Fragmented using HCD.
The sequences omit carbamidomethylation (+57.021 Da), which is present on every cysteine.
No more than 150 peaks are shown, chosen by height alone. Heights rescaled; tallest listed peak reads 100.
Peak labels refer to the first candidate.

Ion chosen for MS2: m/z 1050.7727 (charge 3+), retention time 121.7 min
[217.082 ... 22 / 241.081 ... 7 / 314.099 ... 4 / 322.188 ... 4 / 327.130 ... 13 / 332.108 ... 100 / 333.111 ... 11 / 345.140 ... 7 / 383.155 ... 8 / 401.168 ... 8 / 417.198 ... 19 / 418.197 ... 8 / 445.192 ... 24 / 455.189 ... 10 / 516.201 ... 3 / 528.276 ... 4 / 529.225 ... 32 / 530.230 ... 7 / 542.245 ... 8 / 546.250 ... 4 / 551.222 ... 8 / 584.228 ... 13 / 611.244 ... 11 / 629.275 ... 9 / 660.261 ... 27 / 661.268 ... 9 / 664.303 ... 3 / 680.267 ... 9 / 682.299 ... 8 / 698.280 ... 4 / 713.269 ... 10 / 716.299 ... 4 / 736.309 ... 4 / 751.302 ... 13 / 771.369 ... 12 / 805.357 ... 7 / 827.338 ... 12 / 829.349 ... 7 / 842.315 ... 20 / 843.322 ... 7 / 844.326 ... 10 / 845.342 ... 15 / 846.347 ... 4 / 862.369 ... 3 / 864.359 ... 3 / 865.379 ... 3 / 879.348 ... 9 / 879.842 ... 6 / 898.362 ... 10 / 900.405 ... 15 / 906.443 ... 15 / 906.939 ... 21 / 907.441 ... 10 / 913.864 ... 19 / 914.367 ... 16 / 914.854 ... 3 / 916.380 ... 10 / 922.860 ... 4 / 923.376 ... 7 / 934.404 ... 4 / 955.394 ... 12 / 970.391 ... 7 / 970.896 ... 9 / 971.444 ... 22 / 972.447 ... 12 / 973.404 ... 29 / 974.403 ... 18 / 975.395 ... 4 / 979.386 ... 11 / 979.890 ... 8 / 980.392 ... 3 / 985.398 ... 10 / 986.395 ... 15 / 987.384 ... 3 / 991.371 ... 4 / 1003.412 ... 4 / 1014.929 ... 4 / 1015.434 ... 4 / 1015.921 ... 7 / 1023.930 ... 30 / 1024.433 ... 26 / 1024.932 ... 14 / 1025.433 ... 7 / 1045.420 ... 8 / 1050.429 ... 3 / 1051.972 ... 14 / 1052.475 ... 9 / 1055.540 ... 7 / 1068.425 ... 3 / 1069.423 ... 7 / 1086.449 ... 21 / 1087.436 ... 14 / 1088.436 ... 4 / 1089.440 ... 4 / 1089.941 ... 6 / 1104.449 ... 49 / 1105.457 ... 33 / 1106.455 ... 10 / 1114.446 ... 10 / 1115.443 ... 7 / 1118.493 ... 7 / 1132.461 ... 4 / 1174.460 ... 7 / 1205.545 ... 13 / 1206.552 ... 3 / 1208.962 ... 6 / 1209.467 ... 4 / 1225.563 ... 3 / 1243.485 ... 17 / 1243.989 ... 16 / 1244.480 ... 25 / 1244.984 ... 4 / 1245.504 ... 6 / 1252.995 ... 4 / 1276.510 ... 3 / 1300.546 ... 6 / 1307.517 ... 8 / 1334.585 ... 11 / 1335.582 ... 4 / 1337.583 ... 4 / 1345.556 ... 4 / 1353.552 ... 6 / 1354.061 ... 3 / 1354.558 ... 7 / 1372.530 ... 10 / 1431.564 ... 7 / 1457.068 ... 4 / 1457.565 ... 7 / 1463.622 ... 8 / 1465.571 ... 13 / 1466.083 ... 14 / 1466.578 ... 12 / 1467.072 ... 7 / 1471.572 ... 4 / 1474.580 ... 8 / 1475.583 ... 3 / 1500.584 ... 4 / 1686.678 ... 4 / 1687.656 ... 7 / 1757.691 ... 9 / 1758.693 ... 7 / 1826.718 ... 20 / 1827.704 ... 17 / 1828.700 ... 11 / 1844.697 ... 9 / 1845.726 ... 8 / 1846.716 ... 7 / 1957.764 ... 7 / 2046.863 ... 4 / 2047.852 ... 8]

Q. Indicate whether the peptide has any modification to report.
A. No, there is none to report.

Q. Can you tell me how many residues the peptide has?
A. The peptide has 29 residues.

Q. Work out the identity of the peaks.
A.
| m/z | ion |
|---|---|
| 771.369 | y8+ |
| 900.405 | y9+ |
| 971.444 | y10+ |
| 1118.493 | y11+ |
| 1205.545 | y12+ |
| 1334.585 | y13+ |
| 1463.622 | y14+ |
| 2046.863 | y19+ |
| 1023.930 | y19++ |
| 1353.552 | y25++ |
| 217.082 | b2+ |
| 332.108 | b3+ |
| 445.192 | b4+ |
| 542.245 | b5+ |
| 629.275 | b6+ |
| 716.299 | b7+ |
| 845.342 | b8+ |
| 973.404 | b9+ |
| 1104.449 | b10+ |
| 1687.656 | b15+ |
| 1474.580 | b27++ |
| 1014.929 | y19-H2O++ |
| 314.099 | b3-H2O+ |
| 827.338 | b8-H2O+ |
| 955.394 | b9-H2O+ |
| 1086.449 | b10-H2O+ |
| 1087.436 | b10-NH3+ |
| 1465.571 | b27-H2O++ |
| 417.198 | a4+ |
| 327.130 | internal PND |
| 345.140 | internal SEQ |
| 401.168 | internal PSSE |
| 455.189 | internal PNDQ |
| 529.225 | internal PSSEQ |
| 584.228 | internal PNDQE |
| 660.261 | internal PSSEQM |
| 713.269 | internal PNDQEE |
| 333.111 | b3+ 13C |
| 530.230 | internal PSSEQ 13C |
| 661.268 | internal PSSEQM 13C |
| 846.347 | b8+ 13C |
| 972.447 | y10+ 13C |
| 974.403 | b9+ 13C |
| 1015.434 | y19-H2O++ 13C |
| 1024.433 | y19++ 13C |
| 1024.932 | y19++ 13C2 |
| 1025.433 | y19++ 13C3 |
| 1088.436 | b10-NH3+ 13C |
| 1089.440 | b10-NH3+ 13C2 |
| 1105.457 | b10+ 13C |
| 1106.455 | b10+ 13C2 |
| 1206.552 | y12+ 13C |
| 1335.582 | y13+ 13C |
| 1354.061 | y25++ 13C |
| 1354.558 | y25++ 13C2 |
| 1466.083 | b27-H2O++ 13C |
| 1466.578 | b27-H2O++ 13C2 |
| 1467.072 | b27-H2O++ 13C3 |
| 2047.852 | y19+ 13C |

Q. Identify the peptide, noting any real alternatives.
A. {"SEDLPSSEQMPNDQEEESFAEGHSEASLA": "very strong"}

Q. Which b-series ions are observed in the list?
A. b2, b3, b4, b5, b6, b7, b8, b9, b10, b15 and b27.

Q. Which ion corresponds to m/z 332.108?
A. For m/z 332.108, the assignment is b3+: the first 3 residues (SED), charge 1+.